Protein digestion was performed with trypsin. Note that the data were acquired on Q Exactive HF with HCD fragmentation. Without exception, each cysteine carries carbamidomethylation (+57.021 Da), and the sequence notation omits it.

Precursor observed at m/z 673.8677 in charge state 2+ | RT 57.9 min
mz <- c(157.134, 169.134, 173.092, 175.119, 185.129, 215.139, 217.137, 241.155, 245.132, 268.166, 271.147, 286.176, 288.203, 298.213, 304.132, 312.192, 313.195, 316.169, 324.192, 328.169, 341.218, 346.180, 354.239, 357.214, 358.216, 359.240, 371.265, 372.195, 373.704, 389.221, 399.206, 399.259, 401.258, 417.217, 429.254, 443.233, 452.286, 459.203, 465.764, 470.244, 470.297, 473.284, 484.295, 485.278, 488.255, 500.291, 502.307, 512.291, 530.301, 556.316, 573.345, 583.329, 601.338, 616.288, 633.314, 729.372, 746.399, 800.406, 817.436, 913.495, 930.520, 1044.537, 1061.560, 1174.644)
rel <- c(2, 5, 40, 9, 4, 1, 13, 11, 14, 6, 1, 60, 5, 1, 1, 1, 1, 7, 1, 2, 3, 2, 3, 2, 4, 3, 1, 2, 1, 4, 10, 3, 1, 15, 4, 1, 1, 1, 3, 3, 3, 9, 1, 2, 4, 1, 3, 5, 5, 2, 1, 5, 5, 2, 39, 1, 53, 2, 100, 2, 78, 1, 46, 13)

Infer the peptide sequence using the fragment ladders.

The precursor, m/z 673.8677 with charge state 2+, has neutral mass 1345.721 Da.

y series, C-terminal residue first, counted from water plus a proton (19.018):
y1 175.119: +156.101 = R
y2 288.203: +113.084 = L/I
y3 359.240: +71.037 = A
y4 473.284: +114.044 = N
y5 633.314: +160.030 = C(+57.02)
y6 746.399: +113.085 = L/I
y7 817.436: +71.037 = A
y8 930.520: +113.084 = L/I
y9 1061.560: +131.040 = M
y10 1174.644: +113.084 = L/I
From the final y ion to the full peptide (MH+): 172.08 = a mass that would fit A + T

Beginning at a proton (1.007), read the b ions from the N-terminus:
b2 173.092: +172.085 = a mass that would fit A + T
b3 286.176: +113.084 = L/I
b4 417.217: +131.041 = M
b5 530.301: +113.084 = L/I
b6 601.338: +71.037 = A

Putting the steps together: {172.085}LMLALCNALR. This is not a full sequence. Read L as L or I.

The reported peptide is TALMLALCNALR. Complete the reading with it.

TA accounts for the 172.085 gap (calc. 172.085).
Peptide mass: 1345.721 Da (calculated).

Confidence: almost certain, 99%
Interpreted peaks:
157.13 AL-CO internal
173.09 b2
175.12 y1
185.13 AL internal
217.14 LM-CO internal
245.13 LM internal
268.17 b3-H2O
286.18 b3
288.20 y2
298.21 LAL internal
316.17 ALM internal
358.22 LML internal
359.24 y3
373.70 y6^2
389.22 a4
399.21 b4-H2O
417.22 b4
429.25 ALML internal
459.20 ALCN internal
465.76 y8^2
473.28 y4
502.31 a5
512.29 b5-H2O
530.30 b5
573.35 a6
583.33 b6-H2O
601.34 b6
616.29 y5-NH3
633.31 y5
729.37 y6-NH3
746.40 y6
800.41 y7-NH3
817.44 y7
913.50 y8-NH3
930.52 y8
1044.54 y9-NH3
1061.56 y9
1174.64 y10